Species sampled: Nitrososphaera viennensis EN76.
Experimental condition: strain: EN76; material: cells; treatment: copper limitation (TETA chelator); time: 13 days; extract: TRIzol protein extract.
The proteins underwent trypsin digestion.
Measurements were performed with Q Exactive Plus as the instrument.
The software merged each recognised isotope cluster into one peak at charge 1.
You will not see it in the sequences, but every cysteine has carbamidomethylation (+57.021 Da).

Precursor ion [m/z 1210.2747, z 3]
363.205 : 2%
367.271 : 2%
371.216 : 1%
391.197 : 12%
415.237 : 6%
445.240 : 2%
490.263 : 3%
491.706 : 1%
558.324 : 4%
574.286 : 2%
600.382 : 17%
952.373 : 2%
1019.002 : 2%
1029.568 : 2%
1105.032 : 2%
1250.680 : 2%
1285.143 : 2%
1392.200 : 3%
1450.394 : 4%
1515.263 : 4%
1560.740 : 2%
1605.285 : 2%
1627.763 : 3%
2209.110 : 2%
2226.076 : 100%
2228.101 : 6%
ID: MVALWGTSPVTFIPPYNSYDDNTLAALKDLGMK, probability 0.60
Fragment ions:
415.237 b4+
1105.032 y20-NH3++
1285.143 y23-H2O++
1392.200 y25++
2226.076 y20+